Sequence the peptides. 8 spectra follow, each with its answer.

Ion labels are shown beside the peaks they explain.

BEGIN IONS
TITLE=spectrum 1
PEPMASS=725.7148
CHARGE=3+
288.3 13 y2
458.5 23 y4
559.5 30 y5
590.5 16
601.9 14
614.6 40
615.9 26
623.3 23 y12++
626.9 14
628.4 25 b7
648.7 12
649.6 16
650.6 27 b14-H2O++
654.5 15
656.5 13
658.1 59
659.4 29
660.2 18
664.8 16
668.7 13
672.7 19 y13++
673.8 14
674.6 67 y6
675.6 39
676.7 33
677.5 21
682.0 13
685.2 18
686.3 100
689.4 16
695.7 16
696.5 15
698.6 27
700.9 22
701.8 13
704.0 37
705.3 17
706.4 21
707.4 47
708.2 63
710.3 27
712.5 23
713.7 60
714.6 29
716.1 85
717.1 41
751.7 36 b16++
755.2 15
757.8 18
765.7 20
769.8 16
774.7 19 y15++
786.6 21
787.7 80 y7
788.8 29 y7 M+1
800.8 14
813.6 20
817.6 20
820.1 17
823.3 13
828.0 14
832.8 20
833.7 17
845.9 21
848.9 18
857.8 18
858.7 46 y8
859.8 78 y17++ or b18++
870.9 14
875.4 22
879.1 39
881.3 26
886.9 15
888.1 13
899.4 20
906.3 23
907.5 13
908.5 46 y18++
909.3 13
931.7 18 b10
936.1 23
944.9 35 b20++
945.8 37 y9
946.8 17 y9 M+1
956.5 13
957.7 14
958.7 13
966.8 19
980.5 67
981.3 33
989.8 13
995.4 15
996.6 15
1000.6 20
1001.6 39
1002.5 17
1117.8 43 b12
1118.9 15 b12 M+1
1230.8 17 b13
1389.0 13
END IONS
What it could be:
  ASSDPGLGFVGEISAIDTGLIR: 99%
Error: +0.3 ppm

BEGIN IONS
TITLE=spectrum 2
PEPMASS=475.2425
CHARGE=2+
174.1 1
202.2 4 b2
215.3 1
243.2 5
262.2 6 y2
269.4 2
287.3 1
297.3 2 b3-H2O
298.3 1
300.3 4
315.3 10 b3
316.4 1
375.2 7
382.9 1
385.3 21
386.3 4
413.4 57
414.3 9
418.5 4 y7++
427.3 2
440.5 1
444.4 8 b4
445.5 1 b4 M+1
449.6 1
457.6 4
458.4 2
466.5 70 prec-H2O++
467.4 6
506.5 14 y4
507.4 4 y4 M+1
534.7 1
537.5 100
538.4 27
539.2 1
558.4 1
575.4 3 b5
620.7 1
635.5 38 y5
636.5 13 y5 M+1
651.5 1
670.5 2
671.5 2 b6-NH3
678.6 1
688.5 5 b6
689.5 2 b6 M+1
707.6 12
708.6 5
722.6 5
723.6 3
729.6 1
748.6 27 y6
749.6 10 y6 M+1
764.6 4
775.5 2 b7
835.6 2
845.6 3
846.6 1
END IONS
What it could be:
  NSLEMISR: 99%
Error: +0.6 ppm

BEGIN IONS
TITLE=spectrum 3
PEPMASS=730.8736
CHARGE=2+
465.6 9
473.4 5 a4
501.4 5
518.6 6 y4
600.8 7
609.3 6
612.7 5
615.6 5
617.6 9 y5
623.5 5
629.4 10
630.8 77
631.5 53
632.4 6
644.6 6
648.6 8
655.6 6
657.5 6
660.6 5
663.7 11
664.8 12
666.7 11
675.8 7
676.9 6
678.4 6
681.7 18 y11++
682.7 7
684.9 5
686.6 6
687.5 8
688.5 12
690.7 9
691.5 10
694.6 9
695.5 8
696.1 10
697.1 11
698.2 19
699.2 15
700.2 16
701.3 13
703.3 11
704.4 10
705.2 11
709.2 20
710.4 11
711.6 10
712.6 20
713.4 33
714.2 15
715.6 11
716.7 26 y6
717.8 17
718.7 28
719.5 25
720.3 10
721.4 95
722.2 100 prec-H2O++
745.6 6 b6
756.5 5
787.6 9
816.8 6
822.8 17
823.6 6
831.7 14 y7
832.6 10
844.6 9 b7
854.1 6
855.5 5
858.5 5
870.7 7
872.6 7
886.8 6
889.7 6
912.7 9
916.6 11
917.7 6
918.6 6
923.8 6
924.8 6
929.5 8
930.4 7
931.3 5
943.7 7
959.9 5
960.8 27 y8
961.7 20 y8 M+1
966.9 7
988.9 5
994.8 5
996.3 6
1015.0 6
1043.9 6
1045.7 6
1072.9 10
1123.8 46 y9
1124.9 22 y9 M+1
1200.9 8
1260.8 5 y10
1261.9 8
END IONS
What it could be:
  VTHYEDVVETLR: 99%
Error: +1.3 ppm

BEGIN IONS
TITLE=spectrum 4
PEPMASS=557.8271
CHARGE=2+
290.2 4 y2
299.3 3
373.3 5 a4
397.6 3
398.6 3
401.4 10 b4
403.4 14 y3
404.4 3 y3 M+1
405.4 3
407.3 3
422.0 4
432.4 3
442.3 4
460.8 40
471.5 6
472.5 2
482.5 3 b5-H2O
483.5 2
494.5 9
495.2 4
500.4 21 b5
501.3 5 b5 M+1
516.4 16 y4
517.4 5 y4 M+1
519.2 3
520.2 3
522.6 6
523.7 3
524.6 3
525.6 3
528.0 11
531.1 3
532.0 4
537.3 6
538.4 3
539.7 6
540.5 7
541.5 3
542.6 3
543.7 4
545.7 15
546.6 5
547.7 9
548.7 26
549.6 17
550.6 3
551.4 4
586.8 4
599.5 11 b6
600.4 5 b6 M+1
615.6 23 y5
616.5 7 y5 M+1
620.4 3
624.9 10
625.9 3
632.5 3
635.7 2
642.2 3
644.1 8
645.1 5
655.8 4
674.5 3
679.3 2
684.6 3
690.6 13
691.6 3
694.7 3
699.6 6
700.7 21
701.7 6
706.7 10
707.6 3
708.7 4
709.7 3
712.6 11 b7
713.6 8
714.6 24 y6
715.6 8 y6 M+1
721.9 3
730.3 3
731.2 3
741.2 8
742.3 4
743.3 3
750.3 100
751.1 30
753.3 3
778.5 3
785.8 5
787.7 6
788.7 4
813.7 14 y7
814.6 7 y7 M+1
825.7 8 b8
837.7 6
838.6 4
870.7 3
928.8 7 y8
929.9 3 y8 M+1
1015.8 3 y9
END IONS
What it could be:
  VSDVVVLIDR: 99%
Error: +0.2 ppm

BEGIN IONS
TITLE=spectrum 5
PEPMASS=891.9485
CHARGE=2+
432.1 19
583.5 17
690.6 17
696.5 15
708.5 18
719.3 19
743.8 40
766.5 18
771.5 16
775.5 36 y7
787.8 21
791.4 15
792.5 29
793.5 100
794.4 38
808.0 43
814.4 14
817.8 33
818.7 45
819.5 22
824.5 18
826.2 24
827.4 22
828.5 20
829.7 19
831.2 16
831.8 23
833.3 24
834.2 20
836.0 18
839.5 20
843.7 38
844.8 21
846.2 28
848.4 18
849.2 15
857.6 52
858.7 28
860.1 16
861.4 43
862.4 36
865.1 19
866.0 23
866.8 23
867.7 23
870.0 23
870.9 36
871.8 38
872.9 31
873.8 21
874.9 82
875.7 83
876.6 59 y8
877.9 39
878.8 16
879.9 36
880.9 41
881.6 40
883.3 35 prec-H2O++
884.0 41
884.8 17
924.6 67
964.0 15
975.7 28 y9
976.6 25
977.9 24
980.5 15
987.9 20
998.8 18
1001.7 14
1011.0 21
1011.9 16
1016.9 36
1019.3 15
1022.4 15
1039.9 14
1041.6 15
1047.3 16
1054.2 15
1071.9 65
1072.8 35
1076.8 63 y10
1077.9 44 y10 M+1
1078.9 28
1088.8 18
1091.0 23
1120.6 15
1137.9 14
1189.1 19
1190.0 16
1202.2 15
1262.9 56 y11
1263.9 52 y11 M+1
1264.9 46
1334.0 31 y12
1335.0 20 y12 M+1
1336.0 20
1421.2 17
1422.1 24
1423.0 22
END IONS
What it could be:
  YAGASAWTVTEVVDSVK: 90%
Error: -0.6 ppm

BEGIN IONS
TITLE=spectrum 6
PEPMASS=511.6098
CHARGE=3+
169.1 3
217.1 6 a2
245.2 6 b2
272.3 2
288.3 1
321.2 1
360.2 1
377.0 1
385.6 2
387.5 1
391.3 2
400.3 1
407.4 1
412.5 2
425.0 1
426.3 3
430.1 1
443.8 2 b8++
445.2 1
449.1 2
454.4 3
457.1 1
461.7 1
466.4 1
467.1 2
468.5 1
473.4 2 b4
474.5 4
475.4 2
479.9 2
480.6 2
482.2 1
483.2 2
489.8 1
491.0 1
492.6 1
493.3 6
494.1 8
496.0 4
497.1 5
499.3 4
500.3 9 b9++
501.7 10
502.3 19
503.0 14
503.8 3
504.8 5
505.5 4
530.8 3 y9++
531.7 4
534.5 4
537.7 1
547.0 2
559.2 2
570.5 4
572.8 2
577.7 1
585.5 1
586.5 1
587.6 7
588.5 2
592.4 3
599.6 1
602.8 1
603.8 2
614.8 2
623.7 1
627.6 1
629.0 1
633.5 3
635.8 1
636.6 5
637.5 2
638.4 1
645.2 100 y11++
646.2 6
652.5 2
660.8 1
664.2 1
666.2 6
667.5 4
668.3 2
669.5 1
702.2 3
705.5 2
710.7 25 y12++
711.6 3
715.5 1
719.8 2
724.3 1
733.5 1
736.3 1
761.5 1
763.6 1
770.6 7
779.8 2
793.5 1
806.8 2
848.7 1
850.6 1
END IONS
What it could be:
  LMDLIVNSLYSHK: 98%
Error: +0.5 ppm

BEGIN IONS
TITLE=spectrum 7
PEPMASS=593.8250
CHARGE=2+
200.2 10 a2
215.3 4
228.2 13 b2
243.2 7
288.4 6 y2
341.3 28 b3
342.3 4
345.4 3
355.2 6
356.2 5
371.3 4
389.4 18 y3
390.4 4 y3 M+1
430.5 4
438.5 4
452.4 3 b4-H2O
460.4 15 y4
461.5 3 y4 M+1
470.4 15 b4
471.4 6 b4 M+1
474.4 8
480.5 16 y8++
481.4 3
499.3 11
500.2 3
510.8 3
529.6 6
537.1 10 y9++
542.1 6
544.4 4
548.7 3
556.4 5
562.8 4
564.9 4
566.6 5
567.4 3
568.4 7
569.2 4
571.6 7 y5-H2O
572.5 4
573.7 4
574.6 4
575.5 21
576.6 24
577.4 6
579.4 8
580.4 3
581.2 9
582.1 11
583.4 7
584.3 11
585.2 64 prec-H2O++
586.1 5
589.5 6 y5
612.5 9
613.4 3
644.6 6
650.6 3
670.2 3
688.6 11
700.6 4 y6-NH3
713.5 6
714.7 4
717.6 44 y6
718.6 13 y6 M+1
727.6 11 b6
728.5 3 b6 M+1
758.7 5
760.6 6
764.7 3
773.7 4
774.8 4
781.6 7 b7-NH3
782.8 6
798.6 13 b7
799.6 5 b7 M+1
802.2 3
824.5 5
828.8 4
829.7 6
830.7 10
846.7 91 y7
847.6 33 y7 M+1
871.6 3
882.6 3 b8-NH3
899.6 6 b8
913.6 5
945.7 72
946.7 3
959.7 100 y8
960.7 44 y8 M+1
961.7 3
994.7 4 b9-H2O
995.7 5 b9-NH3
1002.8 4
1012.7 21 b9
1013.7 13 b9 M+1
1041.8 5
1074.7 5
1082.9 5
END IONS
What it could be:
  NLLEQEATLR: 99%
Error: +0.1 ppm

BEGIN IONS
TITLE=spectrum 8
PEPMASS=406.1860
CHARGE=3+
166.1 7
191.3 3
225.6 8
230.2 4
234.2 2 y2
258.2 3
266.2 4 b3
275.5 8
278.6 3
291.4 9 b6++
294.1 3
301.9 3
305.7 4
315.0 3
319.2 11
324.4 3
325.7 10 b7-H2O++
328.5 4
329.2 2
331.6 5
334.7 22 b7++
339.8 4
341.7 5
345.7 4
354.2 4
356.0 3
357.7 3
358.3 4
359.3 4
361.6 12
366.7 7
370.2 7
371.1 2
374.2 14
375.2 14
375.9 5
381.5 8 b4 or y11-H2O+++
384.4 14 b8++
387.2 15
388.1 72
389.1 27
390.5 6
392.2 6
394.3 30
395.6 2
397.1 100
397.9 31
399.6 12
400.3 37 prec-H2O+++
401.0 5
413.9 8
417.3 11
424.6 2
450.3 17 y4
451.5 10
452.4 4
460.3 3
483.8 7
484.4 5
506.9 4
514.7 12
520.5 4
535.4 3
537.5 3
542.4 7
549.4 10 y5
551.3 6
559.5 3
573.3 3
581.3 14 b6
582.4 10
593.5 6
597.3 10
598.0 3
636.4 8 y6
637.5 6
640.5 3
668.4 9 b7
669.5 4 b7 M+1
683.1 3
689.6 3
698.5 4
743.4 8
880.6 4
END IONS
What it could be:
  GAHDEASVSESK: 99%
Error: -0.5 ppm

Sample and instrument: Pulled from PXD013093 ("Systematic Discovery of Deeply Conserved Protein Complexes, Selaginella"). The sample material stems from Selaginella moellendorffii. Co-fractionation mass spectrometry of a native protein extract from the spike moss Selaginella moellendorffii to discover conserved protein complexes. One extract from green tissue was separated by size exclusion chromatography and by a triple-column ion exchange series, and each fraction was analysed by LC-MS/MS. The protein sample was treated with trypsin for digestion. These spectra were measured on Orbitrap Fusion Lumos. Fragment masses are of low resolution, good to about 0.5 m/z.